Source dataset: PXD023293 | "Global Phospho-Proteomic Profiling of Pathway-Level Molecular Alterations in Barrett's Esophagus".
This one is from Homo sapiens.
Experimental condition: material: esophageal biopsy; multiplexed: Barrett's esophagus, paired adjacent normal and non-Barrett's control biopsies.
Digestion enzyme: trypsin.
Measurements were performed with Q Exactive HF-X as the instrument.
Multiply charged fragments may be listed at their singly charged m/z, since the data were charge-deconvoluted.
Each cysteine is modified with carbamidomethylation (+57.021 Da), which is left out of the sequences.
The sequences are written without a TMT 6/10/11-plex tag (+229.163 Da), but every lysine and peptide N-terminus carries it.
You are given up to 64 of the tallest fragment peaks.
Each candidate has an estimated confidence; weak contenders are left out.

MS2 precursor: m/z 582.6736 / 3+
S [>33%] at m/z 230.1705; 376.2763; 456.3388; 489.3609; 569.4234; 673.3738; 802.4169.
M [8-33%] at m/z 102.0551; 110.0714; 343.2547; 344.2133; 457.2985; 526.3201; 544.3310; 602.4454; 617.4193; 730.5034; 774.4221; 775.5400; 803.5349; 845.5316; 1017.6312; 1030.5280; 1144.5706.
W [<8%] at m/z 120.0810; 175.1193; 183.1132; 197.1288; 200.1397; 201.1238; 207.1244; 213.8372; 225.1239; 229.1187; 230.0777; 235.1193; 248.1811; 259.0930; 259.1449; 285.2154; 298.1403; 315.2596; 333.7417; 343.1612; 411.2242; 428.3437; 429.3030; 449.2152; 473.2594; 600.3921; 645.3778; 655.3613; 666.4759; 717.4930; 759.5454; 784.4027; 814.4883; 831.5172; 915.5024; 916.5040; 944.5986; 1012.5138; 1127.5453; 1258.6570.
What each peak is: imm(E) (102.0551) | int(IS-H2O) (183.1132) | int(IS) (201.1238) | int(LD) (229.1187) | int(DN) (230.0777) | whole tag (230.1705) | int(EE) (259.0930) | int(LDN) (343.1612) | b1 (344.2133) | y1 (376.2763) | a2 (429.3030) | b2 (457.2985) | y2 (489.3609) | b3-H2O (526.3201) | b3 (544.3310) | y3 (602.4454) | a4 (645.3778) | b4-H2O (655.3613) | b4 (673.3738) | a5 (774.4221) | b5-H2O (784.4027) | b5 (802.4169) | y5-NH3 (814.4883) | y5 (831.5172) | b6 (915.5024) | y6 (944.5986) | b7-H2O (1012.5138) | b7 (1030.5280) | b8-NH3 (1127.5453) | b8 (1144.5706)
ID: NISEELDNLIK (confidence 99%)
Modified residues: only the fixed ones
Precursor mass error: +0.7 ppm
Explained intensity: 61%
Cleavages seen: 10 of 10
Taxon: Homo sapiens
Order not shown by the fragments: none